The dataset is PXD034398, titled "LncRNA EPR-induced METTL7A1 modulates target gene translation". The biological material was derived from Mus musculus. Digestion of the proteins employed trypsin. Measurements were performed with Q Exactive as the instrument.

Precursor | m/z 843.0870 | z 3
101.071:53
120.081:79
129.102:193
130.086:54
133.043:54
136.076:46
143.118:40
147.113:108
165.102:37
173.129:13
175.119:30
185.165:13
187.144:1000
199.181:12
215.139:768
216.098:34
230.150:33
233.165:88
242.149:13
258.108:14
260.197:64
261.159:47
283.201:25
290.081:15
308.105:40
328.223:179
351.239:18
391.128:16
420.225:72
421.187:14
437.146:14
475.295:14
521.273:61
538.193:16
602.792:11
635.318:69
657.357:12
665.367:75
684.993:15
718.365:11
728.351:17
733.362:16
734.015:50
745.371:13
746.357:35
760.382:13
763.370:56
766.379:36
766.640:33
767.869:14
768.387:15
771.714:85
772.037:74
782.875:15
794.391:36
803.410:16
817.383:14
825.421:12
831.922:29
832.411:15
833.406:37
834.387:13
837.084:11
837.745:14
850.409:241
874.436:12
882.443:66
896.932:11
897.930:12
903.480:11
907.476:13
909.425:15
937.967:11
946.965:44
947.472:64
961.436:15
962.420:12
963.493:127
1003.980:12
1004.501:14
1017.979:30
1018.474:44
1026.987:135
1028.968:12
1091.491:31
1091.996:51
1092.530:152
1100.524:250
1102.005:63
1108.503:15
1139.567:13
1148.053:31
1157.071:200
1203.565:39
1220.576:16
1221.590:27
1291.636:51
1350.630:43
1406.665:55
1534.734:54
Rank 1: TIIFC(cam)ETKKDAQELSQNTC(cam)IK
Est. probability: 0.99
Modified residues: carbamidomethylation on C5 and carbamidomethylation on C19; Chemical formula: C107H179N29O37S2; Theoretical neutral mass: 2526.2458 Da; Precursor mass error: -2.6 ppm; Backbone bonds with an ion: 19 of 20; Protein match: Nucleolar RNA helicase 2 (Ddx21, Q9JIK5); Position in protein: 513-533; Neutral mass: 2526.239 Da; Stretches of unproven order: T1-I2
Explained peaks: 187.144 (a2), 215.139 (b2), 1100.524 (y18^2), 850.409 (y7), 1157.071 (y19^2), 129.102 (y1-18), 328.223 (b3), 1092.530 (y9), 1026.987 (y17^2), 963.493 (y8), 147.113 (y1), 233.165 (internal-IF-28), 771.714 (y19^3), 120.081 (imm(F)), 420.225 (y3), 635.318 (b5), 882.443 (y15^2), 947.472 (b16^2 M+1), 260.197 (y2), 521.273 (y4), 763.370 (y6), 1406.665 (y12), 133.043 (imm(C(cam))), 130.086 (y1-17), 1534.734 (y13), 101.071 (imm(Q)), 1091.996 (y18-17^2), 1291.636 (y11), 734.015 (y18^3), 261.159 (internal-IF), 1018.474 (y17-17^2), 946.965 (b16^2), 308.105 (internal-FC(cam)), 1203.565 (y10-17), 746.357 (b6-18), 216.098 (internal-SQ), 230.150 (internal-TK), 1148.053 (y19-18^2), 1017.979 (y17-18^2), 831.922 (y14^2), 391.128 (internal-C(cam)ET), 538.193 (internal-FC(cam)ET), 1220.576 (y10), 832.411 (y7-18), 782.875 (b13^2), 290.081 (internal-C(cam)E), 437.146 (internal-FC(cam)E), 767.869 (y13^2), 421.187 (internal-IFC(cam)), 258.108 (internal-QE), 475.295 (b4), 745.371 (y6-18), 1003.980 (b17^2), 874.436 (b15-17^2), 937.967 (b16-18^2), 718.365 (b12^2), 837.084 (prec-18^3)